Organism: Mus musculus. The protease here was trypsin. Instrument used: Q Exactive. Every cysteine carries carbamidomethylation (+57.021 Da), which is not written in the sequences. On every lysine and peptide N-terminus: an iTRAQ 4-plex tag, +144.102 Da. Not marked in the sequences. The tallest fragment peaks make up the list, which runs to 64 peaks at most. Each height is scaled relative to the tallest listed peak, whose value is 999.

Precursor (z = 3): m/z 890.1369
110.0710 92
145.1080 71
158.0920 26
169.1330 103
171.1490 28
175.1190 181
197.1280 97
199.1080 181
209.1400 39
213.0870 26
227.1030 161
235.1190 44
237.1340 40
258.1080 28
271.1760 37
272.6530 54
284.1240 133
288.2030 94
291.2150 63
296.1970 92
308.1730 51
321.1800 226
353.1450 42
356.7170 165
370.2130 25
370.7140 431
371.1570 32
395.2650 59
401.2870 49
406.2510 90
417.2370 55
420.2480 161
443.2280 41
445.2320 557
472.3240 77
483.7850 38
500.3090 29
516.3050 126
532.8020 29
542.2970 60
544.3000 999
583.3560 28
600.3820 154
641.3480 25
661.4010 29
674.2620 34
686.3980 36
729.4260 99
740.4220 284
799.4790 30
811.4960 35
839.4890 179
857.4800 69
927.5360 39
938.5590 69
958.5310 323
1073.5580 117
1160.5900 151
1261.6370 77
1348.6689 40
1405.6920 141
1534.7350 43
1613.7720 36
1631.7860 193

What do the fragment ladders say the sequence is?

The precursor ion (m/z 890.1369, charge 3+) has a neutral mass of 2667.389 Da.

y ions: C-terminus first, starting mass water plus a proton (19.018):
y1 175.1190: +156.1012 = R
y2 288.2030: +113.0840 = L/I
y3 401.2870: +113.0840 = L/I
y4 472.3240: +71.0370 = A
y5 600.3820: +128.0580 = Q
y6 729.4260: +129.0440 = E
y7 857.4800: +128.0540 = Q
y8 958.5310: +101.0510 = T
y9 1073.5580: +115.0270 = D
y10 1160.5900: +87.0320 = S
y11 1261.6370: +101.0470 = T
y12 1348.6689: +87.0319 = S
y13 1405.6920: +57.0231 = G
y14 1534.7350: +129.0430 = E
y15 1631.7860: +97.0510 = P
Delta mass, final y ion to intact peptide (MH+): 1036.61 = an unread stretch

The b ions, taken from the N-terminus, build up from a proton (1.007):
b1 308.1730: +307.1657 = Y with the terminal +144.10
b2 445.2320: +137.0590 = H
b3 544.3000: +99.0680 = V
b4 641.3480: +97.0480 = P
b5 740.4220: +99.0740 = V
b6 839.4890: +99.0670 = V
b7 938.5590: +99.0700 = V

Given the precursor mass, the b ion at 938.5590 and the y ion at 1631.7860 break bonds that are 99.06 apart: V

The peptide YHVPVVVVPEGSTSDTQEQAILR is the match, with a theoretical mass of 2667.399 Da. Caveat: nothing in these steps tells L from I.

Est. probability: 99%
What each peak is:
110.0710: imm. H
145.1080: tag ion
158.0920: y1-NH3
169.1330: internal VP-CO
175.1190: y1
197.1280: internal VP
199.1080: internal PE-CO
209.1400: internal HV-CO
227.1030: internal PE
237.1340: internal HV
258.1080: internal QE
271.1760: y2-NH3
272.6530: b3++
284.1240: internal PEG
288.2030: y2
296.1970: internal VPV
308.1730: b1
321.1800: b4++
370.7140: b5++
371.1570: internal PEGS
395.2650: internal VPVV
401.2870: y3
417.2370: a2
420.2480: b6++
445.2320: b2
472.3240: y4
516.3050: a3
544.3000: b3
583.3560: y5-NH3
600.3820: y5
641.3480: b4
729.4260: y6
740.4220: b5
811.4960: a6
839.4890: b6
857.4800: y7
938.5590: b7
958.5310: y8
1073.5580: y9
1160.5900: y10
1261.6370: y11
1348.6689: y12
1405.6920: y13
1534.7350: y14
1613.7720: y15-H2O
1631.7860: y15